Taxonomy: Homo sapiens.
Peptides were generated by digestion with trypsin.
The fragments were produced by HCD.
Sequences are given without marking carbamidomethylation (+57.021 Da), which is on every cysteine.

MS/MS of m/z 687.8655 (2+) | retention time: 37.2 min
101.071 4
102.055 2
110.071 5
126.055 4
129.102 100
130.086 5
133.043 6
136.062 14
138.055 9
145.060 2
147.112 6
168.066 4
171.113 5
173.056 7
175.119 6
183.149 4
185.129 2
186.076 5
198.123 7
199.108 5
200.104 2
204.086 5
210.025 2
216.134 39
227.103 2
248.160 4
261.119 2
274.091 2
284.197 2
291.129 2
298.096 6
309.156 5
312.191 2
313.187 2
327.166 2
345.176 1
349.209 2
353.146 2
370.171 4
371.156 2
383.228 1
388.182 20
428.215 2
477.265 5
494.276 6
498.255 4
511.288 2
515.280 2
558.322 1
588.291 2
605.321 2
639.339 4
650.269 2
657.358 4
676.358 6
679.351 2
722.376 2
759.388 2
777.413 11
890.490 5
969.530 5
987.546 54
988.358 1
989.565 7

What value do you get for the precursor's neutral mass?
1373.716 Da. Working: subtract the proton mass 1.00728 from the m/z, then multiply by 2.

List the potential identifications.
[+43.0058]-ESKPLTAQQTTK [0.99]

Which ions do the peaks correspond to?
imm. Q (101.071) | imm. E (102.055) | y1-H2O (129.102) | y1-NH3 (130.086) | a1 (145.060) | y1 (147.112) | b1 (173.056) | y2 (248.160) | int PLT (312.191) | int SKP (313.187) | y3 (349.209) | b3-H2O (370.171) | b3-NH3 (371.156) | int PLTA (383.228) | b3 (388.182) | y4 (477.265) | y9++ (494.276) | int PLTAQ (511.288) | y10++ (558.322) | y5-NH3 (588.291) | y5 (605.321) | y6 (676.358) | parent-NH3++ (679.351) | y7-H2O (759.388) | y7 (777.413) | y8 (890.490) | y9-H2O (969.530) | y9 (987.546)

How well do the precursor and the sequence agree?
The computed m/z is 687.8648; the error is therefore +1.0 ppm.

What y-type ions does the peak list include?
y1, y2, y3, y4, y5, y6, y7, y8, y9 and y10.

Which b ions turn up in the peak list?
b1 and b3.